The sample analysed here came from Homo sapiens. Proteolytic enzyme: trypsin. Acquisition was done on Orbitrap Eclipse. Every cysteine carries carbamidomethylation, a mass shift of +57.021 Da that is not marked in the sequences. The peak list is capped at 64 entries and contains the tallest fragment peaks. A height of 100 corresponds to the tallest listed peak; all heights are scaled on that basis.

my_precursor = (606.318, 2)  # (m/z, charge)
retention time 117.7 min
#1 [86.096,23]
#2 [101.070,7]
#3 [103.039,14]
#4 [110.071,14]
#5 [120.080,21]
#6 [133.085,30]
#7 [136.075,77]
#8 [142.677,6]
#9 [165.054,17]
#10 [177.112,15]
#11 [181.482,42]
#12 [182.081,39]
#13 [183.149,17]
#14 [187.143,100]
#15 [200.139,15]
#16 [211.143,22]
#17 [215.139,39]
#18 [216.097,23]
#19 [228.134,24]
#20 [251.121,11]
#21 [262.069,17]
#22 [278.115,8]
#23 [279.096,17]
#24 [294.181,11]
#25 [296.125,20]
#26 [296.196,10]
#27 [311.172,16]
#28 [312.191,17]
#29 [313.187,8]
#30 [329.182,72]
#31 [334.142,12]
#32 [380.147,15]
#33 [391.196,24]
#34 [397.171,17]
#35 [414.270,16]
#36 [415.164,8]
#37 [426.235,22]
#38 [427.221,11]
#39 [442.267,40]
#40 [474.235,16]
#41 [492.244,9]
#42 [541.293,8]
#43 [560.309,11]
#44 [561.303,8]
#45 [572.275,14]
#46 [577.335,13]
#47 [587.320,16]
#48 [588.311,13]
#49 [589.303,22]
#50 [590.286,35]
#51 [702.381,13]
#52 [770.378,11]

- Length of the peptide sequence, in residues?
  Length: 10 residues.

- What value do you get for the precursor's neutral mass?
  The value is 1210.621 Da, the product of (m/z − 1.00728) and 2.

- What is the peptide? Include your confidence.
  TINLYPLTNY
How sure: 0.99

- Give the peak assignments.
  y1 +Y at 182.081, y2 +N at 296.125, y3 +T at 397.171, y6 +YPL at 770.378, b2 +TI at 215.139, b3 +N at 329.182, b4 +L at 442.267, b6 +YP at 702.381, y2-H2O at 278.115, y2-NH3 at 279.096, y3-NH3 at 380.147, y4-H2O at 492.244, y5-H2O at 589.303, y5-NH3 at 590.286, b3-H2O at 311.172, b5-H2O at 587.320, b5-NH3 at 588.311, a2 at 187.143, a4 at 414.270, int PL-CO at 183.149, int IN-CO at 200.139, int PL at 211.143, int TN at 216.097, int IN at 228.134, int PLT-H2O at 294.181, int PLT at 312.191, int NLY at 391.196, int PLTN at 426.235, L/I immonium at 86.096, Y immonium at 136.075

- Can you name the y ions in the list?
  y1, y2, y3 and y6.

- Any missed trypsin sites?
  None present.

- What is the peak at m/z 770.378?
  What appears at m/z 770.378 is y6, namely the last 6 residues (YPLTNY), charge 1+.